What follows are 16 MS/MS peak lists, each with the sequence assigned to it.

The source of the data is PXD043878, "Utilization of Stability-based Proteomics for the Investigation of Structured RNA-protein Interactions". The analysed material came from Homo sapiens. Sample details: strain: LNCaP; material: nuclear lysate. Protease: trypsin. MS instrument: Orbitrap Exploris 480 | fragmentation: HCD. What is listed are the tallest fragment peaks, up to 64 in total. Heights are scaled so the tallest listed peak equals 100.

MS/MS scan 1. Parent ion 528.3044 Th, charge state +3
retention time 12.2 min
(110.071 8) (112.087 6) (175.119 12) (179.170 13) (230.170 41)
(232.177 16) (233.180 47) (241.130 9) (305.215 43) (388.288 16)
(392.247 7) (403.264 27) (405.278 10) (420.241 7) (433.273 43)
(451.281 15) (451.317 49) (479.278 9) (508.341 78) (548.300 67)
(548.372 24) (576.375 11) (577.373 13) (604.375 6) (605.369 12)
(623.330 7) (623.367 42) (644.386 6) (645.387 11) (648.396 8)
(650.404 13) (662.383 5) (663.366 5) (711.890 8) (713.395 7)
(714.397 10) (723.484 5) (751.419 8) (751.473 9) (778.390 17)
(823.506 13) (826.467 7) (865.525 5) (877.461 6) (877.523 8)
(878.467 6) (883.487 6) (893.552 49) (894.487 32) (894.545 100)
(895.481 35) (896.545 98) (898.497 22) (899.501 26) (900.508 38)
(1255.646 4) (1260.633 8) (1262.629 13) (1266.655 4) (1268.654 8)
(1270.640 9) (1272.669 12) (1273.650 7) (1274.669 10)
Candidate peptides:
1. [TMTpro]-SSPSDTRPK[TMTpro] (confidence 0.90)
Elemental formula: C55[13C]14H117N15[15N]4O22
Theoretical neutral mass: 1581.8972 Da
Mass error: -3.7 ppm
Backbone bonds with an ion: 6 of 8
Measured neutral mass: 1581.891 Da
Identified fragments: y1+ +K[TMTpro] 451.317, y2+ +P 548.372, y4++ +TR 403.264, b1+ +[TMTpro]-S 392.247, b2+ +S 479.278, b4+ +PS 663.366, b5+ +D 778.390, a2+ 451.281, Imm-R-NH3 112.087, tag ion 305.215

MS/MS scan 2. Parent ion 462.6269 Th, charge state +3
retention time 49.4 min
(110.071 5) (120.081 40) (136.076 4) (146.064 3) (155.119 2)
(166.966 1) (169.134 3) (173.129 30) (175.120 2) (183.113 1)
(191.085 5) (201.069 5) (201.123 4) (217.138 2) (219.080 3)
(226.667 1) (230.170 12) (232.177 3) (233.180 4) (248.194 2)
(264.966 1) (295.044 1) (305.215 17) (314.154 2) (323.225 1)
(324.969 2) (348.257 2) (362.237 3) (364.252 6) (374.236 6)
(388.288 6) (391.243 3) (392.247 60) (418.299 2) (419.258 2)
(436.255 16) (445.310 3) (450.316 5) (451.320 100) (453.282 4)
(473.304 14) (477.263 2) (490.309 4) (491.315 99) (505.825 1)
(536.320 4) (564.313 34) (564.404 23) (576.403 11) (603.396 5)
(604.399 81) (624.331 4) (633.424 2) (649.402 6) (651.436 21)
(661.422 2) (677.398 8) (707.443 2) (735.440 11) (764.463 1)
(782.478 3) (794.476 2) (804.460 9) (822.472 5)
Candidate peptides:
1. [TMTpro]-SVLMSLK[TMTpro] (confidence 0.99)
Elemental formula: C50[13C]14H114N10[15N]4O16S
Theoretical neutral mass: 1384.8609 Da
Mass error: -1.5 ppm
Backbone bonds with an ion: 6 of 6
Measured neutral mass: 1384.859 Da
Identified fragments: y1+ +K[TMTpro] 451.320, y2+ +L 564.404, y3+ +S 651.436, y4+ +M 782.478, b1+ +[TMTpro]-S 392.247, b2+ +V 491.315, b3+ +L 604.399, b4+ +M 735.440, b5+ +S 822.472, y3-H2O+ 633.424, y4-H2O+ 764.463, b2-H2O+ 473.304, b5-H2O+ 804.460, a1+ 364.252, a3+ 576.403, a4+ 707.443, a5+ 794.476, internal SL-CO 173.129, internal SL-H2O 183.113, internal MS-CO 191.085, internal MS-H2O 201.069, internal SL 201.123, internal MS 219.080, tag ion 305.215

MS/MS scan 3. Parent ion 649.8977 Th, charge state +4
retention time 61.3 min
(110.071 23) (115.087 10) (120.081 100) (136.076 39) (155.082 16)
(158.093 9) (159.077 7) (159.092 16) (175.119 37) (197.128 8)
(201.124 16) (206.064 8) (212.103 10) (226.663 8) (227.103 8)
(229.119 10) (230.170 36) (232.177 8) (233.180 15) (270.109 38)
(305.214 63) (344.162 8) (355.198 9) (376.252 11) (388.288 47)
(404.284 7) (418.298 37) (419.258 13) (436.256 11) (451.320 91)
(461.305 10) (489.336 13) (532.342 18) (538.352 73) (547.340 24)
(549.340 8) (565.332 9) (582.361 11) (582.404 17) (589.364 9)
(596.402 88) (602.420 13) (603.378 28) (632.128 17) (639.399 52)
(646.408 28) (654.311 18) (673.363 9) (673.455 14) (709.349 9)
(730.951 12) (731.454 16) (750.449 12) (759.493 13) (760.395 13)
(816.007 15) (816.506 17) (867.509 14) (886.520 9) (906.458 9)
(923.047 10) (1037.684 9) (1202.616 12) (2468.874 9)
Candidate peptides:
1. [TMTpro]-IEVIK[TMTpro]PGDLGVDLTSK[TMTpro] (confidence 0.99)
Elemental formula: C99[13C]21H205N21[15N]6O34
Theoretical neutral mass: 2595.5669 Da
Mass error: -2.0 ppm
Backbone bonds with an ion: 12 of 15
Measured neutral mass: 2595.562 Da
Identified fragments: y1+ +K[TMTpro] 451.320, y2+ +S 538.352, y3+ +T 639.399, y5+ +DL 867.509, b1+ +[TMTpro]-I 418.298, b2+ +E 547.340, b3+ +V 646.408, b4+ +I 759.493, b5++ +K[TMTpro] 596.402, b8++ +PGD 730.951, b10++ +LG 816.007, b12++ +VD 923.047, internal PGD 270.109, tag ion 305.214, b8++ M+1 731.454, b10++ M+1 816.506

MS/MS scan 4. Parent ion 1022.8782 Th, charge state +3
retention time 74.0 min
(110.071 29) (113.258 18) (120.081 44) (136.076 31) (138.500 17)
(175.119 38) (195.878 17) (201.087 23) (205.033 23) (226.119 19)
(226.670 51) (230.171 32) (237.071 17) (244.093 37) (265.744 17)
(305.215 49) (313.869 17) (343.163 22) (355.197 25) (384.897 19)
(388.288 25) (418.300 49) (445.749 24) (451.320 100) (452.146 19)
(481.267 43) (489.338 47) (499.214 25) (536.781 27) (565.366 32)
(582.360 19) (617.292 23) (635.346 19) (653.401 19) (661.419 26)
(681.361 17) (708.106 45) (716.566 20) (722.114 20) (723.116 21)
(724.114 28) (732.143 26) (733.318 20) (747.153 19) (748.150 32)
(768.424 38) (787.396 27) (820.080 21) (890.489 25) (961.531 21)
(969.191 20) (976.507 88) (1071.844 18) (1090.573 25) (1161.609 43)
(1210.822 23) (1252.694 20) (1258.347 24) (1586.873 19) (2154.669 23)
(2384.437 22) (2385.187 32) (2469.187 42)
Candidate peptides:
1. [TMTpro]-VSLGGDGAEAITGLTVDQYGMLYK[TMTpro] (confidence 0.90)
Elemental formula: C124[13C]14H222N28[15N]4O43S
Theoretical neutral mass: 3065.6240 Da
Mass error: -3.7 ppm
Backbone bonds with an ion: 6 of 23
Measured neutral mass: 3065.613 Da
Identified fragments: y1+ +K[TMTpro] 451.320, b4+ 661.419, b7+ +GDG 890.489, b8+ +A 961.531, b9+ +E 1090.573, b10+ +A 1161.609, Imm-Y 136.076, tag ion 305.215

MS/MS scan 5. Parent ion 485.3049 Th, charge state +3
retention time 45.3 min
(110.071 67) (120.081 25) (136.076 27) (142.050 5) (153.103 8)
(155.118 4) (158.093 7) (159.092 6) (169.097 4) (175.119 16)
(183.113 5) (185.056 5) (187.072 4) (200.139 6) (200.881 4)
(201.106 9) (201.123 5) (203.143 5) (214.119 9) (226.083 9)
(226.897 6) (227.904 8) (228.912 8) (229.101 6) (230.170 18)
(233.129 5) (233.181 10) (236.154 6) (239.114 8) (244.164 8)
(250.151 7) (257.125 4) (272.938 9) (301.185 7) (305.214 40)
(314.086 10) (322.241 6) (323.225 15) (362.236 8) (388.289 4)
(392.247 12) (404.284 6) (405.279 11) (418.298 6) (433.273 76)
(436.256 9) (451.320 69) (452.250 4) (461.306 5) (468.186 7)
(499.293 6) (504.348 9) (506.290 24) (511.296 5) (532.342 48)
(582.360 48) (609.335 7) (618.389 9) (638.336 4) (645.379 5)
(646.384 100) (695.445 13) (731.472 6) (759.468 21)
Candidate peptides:
1. [TMTpro]-QVNILMK[TMTpro] (confidence 0.99)
Elemental formula: C53[13C]14H118N12[15N]4O16S
Theoretical neutral mass: 1452.8984 Da
Mass error: -3.8 ppm
Backbone bonds with an ion: 6 of 6
Measured neutral mass: 1452.893 Da
Identified fragments: y1+ +K[TMTpro] 451.320, y2+ +M 582.360, y3+ +L 695.445, b1+ +[TMTpro]-Q 433.273, b2+ +V 532.342, b3+ +N 646.384, b4+ +I 759.468, a1+ 405.279, a2+ 504.348, a3+ 618.389, a4+ 731.472, internal VN 214.119, tag ion 305.214

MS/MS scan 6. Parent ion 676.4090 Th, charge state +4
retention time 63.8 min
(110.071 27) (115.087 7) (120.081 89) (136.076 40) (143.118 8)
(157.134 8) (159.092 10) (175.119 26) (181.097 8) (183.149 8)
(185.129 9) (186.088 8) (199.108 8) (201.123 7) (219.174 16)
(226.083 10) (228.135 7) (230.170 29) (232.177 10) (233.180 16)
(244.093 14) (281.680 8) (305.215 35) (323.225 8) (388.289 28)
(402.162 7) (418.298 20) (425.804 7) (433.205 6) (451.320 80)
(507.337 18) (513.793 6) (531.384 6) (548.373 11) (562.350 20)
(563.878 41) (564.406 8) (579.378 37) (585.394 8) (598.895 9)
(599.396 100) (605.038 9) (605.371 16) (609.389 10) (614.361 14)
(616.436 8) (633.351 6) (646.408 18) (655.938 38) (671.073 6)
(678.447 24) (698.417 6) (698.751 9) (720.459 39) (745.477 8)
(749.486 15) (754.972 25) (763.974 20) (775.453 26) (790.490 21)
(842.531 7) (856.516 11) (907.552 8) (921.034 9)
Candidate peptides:
1. [TMTpro]-K[TMTpro]IYLAIESANELAVQK[TMTpro] (confidence 0.99)
Elemental formula: C105[13C]21H211N23[15N]6O34
Theoretical neutral mass: 2701.6200 Da
Mass error: -4.8 ppm
Backbone bonds with an ion: 13 of 15
Measured neutral mass: 2701.607 Da
Identified fragments: y1+ +K[TMTpro] 451.320, y2+ +Q 579.378, y3+ +V 678.447, y4+ +A 749.486, b2++ +[TMTpro]-K[TMTpro]I 425.804, b3++ +Y 507.337, b4++ +L 563.878, b5++ +A 599.396, b6++ +I 655.938, b7++ +E 720.459, b8++ +S 763.974, b10++ +AN 856.516, b11++ +E 921.034, y2-NH3+ 562.350, y2-NH3++ 281.680, b8-H2O++ 754.972, b9-H2O++ 790.490, internal LA-CO 157.134, internal LA 185.129, internal AN 186.088, internal NE-H2O 226.083, internal VQ 228.135, internal NE 244.093, internal ESAN 402.162, Imm-Y 136.076, tag ion 305.215

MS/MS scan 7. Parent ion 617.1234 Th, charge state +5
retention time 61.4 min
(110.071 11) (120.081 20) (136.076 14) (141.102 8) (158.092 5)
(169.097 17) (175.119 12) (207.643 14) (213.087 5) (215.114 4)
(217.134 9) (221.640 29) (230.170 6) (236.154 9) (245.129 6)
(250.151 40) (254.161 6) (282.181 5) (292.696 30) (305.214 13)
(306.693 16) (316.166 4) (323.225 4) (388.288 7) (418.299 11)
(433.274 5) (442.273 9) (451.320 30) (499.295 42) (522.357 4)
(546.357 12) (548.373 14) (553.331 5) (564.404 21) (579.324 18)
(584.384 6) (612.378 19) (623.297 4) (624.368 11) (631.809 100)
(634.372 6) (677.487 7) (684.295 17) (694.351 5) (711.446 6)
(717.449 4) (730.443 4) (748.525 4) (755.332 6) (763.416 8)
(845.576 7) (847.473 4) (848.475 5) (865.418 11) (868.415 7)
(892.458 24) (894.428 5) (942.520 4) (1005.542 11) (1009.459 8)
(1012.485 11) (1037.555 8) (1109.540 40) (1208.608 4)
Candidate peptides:
1. [TMTpro]-HGLVPFAFVRFEDPRDAEDAIYGR (confidence 0.90)
Elemental formula: C135[13C]7H210N36[15N]2O39
Theoretical neutral mass: 3080.5793 Da
Mass error: +0.4 ppm
Backbone bonds with an ion: 10 of 23
Measured neutral mass: 3080.581 Da
Identified fragments: y1+ +R 175.119, y5+ 579.324, y6+ +D 694.351, y8+ +AE 894.428, y9+ +D 1009.459, y11++ +PR 631.809, b1+ +[TMTpro]-H 442.273, b1++ 221.640, b2+ +G 499.295, b2++ 250.151, b3+ +L 612.378, b3++ 306.693, b4+ +V 711.446, y1-NH3+ 158.092, y2-NH3+ 215.114, y11-NH3++ 623.297, a3+ 584.384, internal DP 213.087, internal PF-CO 217.134, internal PF 245.129, internal PR 254.161, internal PFA 316.166, internal PRDAED 684.295, Imm-H 110.071, Imm-F 120.081, Imm-Y 136.076, tag ion 305.214

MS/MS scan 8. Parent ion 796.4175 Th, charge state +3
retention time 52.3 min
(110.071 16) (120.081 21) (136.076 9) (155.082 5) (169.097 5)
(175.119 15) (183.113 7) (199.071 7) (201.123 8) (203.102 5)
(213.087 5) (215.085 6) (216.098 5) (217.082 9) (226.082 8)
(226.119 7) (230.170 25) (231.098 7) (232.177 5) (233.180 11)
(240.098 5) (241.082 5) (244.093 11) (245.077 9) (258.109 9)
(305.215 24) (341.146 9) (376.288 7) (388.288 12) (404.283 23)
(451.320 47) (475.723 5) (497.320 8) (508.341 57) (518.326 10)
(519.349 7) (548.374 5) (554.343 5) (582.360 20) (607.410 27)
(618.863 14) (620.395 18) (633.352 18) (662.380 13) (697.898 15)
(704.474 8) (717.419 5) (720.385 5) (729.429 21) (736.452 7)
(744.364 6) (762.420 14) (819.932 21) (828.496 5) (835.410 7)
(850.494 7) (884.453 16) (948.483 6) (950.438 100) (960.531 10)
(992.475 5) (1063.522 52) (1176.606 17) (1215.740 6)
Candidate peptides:
1. [TMTpro]-VNDSDDLIMTENEVGK[TMTpro] (confidence 0.99)
Elemental formula: C88[13C]14H169N21[15N]4O37S
Theoretical neutral mass: 2386.2183 Da
Mass error: +5.2 ppm
Backbone bonds with an ion: 13 of 15
Measured neutral mass: 2386.231 Da
Identified fragments: y1+ +K[TMTpro] 451.320, y2+ +G 508.341, y3+ +V 607.410, y4+ +E 736.452, y5+ +N 850.494, y15++ 992.475, b1+ +[TMTpro]-V 404.283, b2+ +N 518.326, b3+ +D 633.352, b4+ +S 720.385, b5+ +D 835.410, b6+ +D 950.438, b7+ +L 1063.522, b8+ +I 1176.606, a1+ 376.288, internal TE-CO 203.102, internal TE-H2O 213.087, internal EN-CO 216.098, internal EN-H2O 226.082, internal TE 231.098, internal EN 244.093, tag ion 305.215

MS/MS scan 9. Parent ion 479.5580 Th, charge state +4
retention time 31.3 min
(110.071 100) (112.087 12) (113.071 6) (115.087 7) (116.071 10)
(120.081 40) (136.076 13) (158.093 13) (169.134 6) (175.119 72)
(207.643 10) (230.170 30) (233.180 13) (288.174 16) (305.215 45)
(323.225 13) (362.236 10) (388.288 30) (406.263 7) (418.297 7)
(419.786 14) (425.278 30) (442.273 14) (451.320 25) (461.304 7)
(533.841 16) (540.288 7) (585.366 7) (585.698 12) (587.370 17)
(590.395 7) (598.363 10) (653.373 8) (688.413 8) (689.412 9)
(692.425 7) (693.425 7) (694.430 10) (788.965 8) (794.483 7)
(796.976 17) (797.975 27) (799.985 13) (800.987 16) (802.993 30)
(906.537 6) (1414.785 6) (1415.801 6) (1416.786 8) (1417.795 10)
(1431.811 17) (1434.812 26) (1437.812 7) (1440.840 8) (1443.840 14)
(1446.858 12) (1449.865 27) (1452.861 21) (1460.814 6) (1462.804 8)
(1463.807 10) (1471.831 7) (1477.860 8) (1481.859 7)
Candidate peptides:
1. [TMTpro]-TK[TMTpro]LDELK[TMTpro]R (confidence 0.98)
Elemental formula: C67[13C]21H154N16[15N]6O23
Theoretical neutral mass: 1914.2084 Da
Mass error: -2.9 ppm
Backbone bonds with an ion: 5 of 7
Measured neutral mass: 1914.203 Da
Identified fragments: y1+ +R 175.119, y4++ +ELK[TMTpro] 425.278, b1+ +[TMTpro]-T 406.263, b2++ +K[TMTpro] 419.786, b4++ +LD 533.841, b5++ +E 598.363, y1-NH3+ 158.093, y2-NH3+ 590.395, Imm-R-NH3 112.087, tag ion 305.215

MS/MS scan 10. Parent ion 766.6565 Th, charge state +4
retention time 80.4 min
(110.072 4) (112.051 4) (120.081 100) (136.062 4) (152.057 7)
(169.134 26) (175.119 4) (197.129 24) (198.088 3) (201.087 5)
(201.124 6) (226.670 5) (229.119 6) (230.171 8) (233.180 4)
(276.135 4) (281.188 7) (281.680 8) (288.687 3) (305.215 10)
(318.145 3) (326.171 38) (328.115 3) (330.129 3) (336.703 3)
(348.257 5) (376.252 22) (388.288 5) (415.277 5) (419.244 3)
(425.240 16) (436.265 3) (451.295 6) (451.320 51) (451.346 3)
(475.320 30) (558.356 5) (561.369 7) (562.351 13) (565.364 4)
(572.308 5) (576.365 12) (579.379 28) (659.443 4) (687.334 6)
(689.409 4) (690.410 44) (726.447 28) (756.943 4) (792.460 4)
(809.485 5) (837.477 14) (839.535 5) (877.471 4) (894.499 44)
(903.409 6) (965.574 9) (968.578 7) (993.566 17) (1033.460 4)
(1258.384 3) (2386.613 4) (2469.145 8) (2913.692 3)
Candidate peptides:
1. [TMTpro]-AVTNFGVPVEVFDSEEAEIFQK[TMTpro] (confidence 0.99)
Elemental formula: C128[13C]14H217N27[15N]4O43
Theoretical neutral mass: 3062.6098 Da
Mass error: -4.2 ppm
Backbone bonds with an ion: 12 of 21
Measured neutral mass: 3062.597 Da
Identified fragments: y1+ +K[TMTpro] 451.320, y2+ +Q 579.379, y3+ +F 726.447, y4+ +I 839.535, y5+ +E 968.578, b1+ +[TMTpro]-A 376.252, b2+ +V 475.320, b3+ +T 576.365, b4+ +N 690.410, b5+ +F 837.477, b6+ +G 894.499, b7+ +V 993.566, y2-H2O+ 561.369, y2-NH3+ 562.351, y2-NH3++ 281.680, b3-H2O+ 558.356, b6-NH3+ 877.471, a1+ 348.257, a5+ 809.485, a7+ 965.574, internal VP-CO 169.134, internal VP 197.129, internal EA 201.087, internal VT 201.124, internal VE 229.119, internal FQ 276.135, internal PVE 326.171, internal EEA 330.129, internal VPVE 425.240, internal PVEVF 572.308, internal PVEVFD 687.334, Imm-F 120.081, tag ion 305.215

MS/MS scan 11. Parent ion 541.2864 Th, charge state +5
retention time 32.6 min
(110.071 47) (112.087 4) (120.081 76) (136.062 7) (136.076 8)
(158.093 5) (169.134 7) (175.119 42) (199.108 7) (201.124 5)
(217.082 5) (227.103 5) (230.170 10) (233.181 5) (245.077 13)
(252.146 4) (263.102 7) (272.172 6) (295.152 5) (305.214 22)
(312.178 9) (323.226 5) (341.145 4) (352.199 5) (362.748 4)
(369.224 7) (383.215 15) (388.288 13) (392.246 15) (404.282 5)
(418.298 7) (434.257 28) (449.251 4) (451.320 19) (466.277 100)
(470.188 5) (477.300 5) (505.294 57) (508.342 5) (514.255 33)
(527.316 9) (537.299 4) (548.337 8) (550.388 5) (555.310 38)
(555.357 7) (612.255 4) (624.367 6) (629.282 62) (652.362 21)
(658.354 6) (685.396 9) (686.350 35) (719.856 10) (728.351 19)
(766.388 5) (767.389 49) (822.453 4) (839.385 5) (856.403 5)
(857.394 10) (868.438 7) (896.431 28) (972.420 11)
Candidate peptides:
1. [TMTpro]-SYMIPENEFHHK[TMTpro]DPPPR (confidence 0.90)
Elemental formula: C110[13C]14H186N28[15N]4O33S
Theoretical neutral mass: 2701.3932 Da
Mass error: +0.9 ppm
Backbone bonds with an ion: 7 of 16
Measured neutral mass: 2701.396 Da
Identified fragments: y1+ +R 175.119, y2+ +P 272.172, y3+ +P 369.224, y4+ +P 466.277, b1+ +[TMTpro]-S 392.246, b2+ +Y 555.310, b3+ +M 686.350, y1-NH3+ 158.093, y3-NH3+ 352.199, y4-NH3+ 449.251, b2-H2O+ 537.299, a2+ 527.316, a3+ 658.354, internal PE-CO 199.108, internal PE 227.103, internal PEN 341.145, internal PENE 470.188, internal K[TMTpro]D 548.337, internal HK[TMTpro]D 685.396, internal HHK[TMTpro]D 822.453, Imm-H 110.071, Imm-R-NH3 112.087, Imm-F 120.081, Imm-Y 136.076, tag ion 305.214

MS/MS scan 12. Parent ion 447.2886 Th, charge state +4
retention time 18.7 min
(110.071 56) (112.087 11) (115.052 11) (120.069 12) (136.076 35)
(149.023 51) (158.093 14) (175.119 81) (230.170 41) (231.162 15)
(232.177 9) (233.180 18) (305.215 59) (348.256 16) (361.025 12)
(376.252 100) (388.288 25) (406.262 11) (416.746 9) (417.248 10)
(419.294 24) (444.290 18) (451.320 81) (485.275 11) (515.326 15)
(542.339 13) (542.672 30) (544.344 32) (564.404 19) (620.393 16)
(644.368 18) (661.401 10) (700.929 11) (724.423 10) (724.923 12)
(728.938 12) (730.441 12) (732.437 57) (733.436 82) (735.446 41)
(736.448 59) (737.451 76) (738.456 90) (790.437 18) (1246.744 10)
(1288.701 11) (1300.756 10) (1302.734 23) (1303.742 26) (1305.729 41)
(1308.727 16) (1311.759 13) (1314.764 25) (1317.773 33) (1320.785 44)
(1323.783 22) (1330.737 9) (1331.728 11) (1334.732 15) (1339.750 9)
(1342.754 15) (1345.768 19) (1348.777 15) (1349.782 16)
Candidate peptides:
1. [TMTpro]-RAEEK[TMTpro]IK[TMTpro] (confidence 0.90)
Elemental formula: C61[13C]21H143N15[15N]6O21
Theoretical neutral mass: 1785.1294 Da
Mass error: -2.3 ppm
Backbone bonds with an ion: 5 of 6
Measured neutral mass: 1785.125 Da
Identified fragments: y1+ +K[TMTpro] 451.320, y2+ +I 564.404, b1++ +[TMTpro]-R 231.162, b3+ +AE 661.401, b4+ +E 790.437, b2-NH3+ 515.326, b3-NH3+ 644.368, Imm-R-NH3 112.087, tag ion 305.215

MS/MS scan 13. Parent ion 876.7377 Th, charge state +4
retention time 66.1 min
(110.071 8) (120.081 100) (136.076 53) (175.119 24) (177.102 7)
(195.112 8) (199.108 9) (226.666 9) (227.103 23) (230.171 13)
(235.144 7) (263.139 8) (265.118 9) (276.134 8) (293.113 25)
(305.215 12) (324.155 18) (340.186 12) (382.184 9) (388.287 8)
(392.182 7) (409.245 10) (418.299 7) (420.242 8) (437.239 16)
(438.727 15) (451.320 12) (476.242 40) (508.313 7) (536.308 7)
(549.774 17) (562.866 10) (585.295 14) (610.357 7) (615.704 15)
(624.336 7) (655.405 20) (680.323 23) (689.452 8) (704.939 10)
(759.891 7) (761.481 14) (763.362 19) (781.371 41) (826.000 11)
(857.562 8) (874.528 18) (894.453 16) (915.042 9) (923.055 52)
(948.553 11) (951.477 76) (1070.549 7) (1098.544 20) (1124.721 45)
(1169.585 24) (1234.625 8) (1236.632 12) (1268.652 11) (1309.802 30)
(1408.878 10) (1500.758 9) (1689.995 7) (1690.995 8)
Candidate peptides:
1. [TMTpro]-DMETIGFAVYEVPPELVGQPAVHLK[TMTpro]R (confidence 0.99)
Elemental formula: C148[13C]14H257N35[15N]4O44S
Theoretical neutral mass: 3502.9143 Da
Mass error: +2.1 ppm
Backbone bonds with an ion: 17 of 25
Measured neutral mass: 3502.922 Da
Identified fragments: y1+ +R 175.119, y4+ +HLK[TMTpro] 857.562, y7+ +PAV 1124.721, y7++ 562.866, y9+ +GQ 1309.802, y9++ 655.405, y10+ +V 1408.878, y10++ 704.939, y11++ +L 761.481, y12++ +E 826.000, y13++ +P 874.528, y14++ +P 923.055, y14+++ 615.704, b1+ +[TMTpro]-D 420.242, b3+ +ME 680.323, b4+ +T 781.371, b5+ +I 894.453, b6+ +G 951.477, b7+ +F 1098.544, b8+ +A 1169.585, b9+ +V 1268.652, b4-H2O+ 763.362, a7+ 1070.549, internal PP 195.112, internal PE-CO 199.108, internal PE 227.103, internal VY-CO 235.144, internal VY 263.139, internal YE-CO 265.118, internal GFA 276.134, internal YE 293.113, internal PPE 324.155, internal PEL 340.186, internal VYE 392.182, internal PPEL 437.239, internal PPELV 536.308, internal PELVGQ 624.336, Imm-H 110.071, Imm-F 120.081, Imm-Y 136.076, tag ion 305.215

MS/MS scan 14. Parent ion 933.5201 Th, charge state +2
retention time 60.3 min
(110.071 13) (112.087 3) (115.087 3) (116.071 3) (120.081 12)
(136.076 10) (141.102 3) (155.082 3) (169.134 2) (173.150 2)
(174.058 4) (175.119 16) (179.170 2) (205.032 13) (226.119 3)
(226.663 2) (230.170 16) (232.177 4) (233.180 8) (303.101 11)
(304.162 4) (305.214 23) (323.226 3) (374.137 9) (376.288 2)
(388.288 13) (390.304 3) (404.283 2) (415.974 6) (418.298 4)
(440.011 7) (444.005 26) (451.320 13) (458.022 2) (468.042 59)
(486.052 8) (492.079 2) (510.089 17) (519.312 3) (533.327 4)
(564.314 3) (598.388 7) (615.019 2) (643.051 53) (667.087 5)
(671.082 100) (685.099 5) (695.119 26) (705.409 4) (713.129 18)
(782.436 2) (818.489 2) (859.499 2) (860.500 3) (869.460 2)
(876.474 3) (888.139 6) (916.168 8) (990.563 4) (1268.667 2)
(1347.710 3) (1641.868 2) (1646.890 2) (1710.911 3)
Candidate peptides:
1. [Acetyl]-MEAIAK[TMTpro]YDFK[TMTpro] (confidence 0.90)
Elemental formula: C74[13C]14H138N14[15N]4O23S
Theoretical neutral mass: 1865.0254 Da
Mass error: +0.1 ppm
Backbone bonds with an ion: 6 of 9
Measured neutral mass: 1865.026 Da
Identified fragments: y1+ +K[TMTpro] 451.320, y2+ +F 598.388, y4+ +YD 876.474, b1+ +[Acetyl]-M 174.058, b2+ +E 303.101, b3+ +A 374.137, b6+ +IAK[TMTpro] 990.563, Imm-F 120.081, Imm-Y 136.076, tag ion 305.214

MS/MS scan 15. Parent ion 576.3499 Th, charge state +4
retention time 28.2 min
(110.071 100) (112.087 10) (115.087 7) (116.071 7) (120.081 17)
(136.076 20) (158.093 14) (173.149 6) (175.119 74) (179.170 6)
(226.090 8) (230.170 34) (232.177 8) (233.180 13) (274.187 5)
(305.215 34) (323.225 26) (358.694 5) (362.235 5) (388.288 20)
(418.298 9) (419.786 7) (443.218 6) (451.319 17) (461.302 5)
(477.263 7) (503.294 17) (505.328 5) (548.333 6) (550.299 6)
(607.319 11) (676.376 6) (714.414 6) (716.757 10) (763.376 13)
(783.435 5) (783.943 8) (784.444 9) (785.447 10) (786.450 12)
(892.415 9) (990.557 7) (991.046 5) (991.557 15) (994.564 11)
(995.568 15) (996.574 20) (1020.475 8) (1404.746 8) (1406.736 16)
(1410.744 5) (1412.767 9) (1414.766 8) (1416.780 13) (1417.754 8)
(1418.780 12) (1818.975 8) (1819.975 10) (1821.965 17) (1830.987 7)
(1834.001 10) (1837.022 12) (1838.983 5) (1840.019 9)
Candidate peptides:
1. [TMTpro]-LK[TMTpro]K[TMTpro]QEMETQVR (confidence 0.99)
Elemental formula: C82[13C]21H179N21[15N]6O28S
Theoretical neutral mass: 2301.3660 Da
Mass error: +1.9 ppm
Backbone bonds with an ion: 7 of 10
Measured neutral mass: 2301.370 Da
Identified fragments: y1+ +R 175.119, y2+ +V 274.187, y4+ +TQ 503.294, y6+ +ME 763.376, y7+ +E 892.415, y8+ +Q 1020.475, b1+ +[TMTpro]-L 418.298, y1-NH3+ 158.093, Imm-R-NH3 112.087, tag ion 305.215

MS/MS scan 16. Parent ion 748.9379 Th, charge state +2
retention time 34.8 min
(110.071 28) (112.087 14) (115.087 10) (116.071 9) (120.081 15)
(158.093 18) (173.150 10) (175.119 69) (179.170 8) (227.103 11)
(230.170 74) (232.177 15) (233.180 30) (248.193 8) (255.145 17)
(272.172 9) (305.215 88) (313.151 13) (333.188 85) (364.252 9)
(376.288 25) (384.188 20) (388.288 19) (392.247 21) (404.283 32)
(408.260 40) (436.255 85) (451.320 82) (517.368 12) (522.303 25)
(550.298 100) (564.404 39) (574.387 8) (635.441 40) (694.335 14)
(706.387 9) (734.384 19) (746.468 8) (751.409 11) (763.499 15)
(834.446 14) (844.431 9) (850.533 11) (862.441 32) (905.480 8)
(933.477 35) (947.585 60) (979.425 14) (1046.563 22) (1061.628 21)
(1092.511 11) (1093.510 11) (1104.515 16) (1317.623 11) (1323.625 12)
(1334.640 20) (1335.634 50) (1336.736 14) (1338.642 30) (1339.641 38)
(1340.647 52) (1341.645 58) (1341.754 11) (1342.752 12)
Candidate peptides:
1. [TMTpro]-MNPSQALK[TMTpro] (confidence 0.99)
Elemental formula: C53[13C]14H115N13[15N]4O18S
Theoretical neutral mass: 1495.8678 Da
Mass error: -4.4 ppm
Backbone bonds with an ion: 7 of 7
Measured neutral mass: 1495.861 Da
Identified fragments: y1+ +K[TMTpro] 451.320, y2+ +L 564.404, y3+ +A 635.441, y4+ +Q 763.499, y5+ +S 850.533, y6+ +P 947.585, y7+ +N 1061.628, b1+ +[TMTpro]-M 436.255, b2+ +N 550.298, b4+ +PS 734.384, b5+ +Q 862.441, b6+ +A 933.477, b7+ +L 1046.563, y4-NH3+ 746.468, b5-H2O+ 844.431, a1+ 408.260, a2+ 522.303, a4+ 706.387, a5+ 834.446, a6+ 905.480, internal PSQ 313.151, internal PSQA 384.188, tag ion 305.215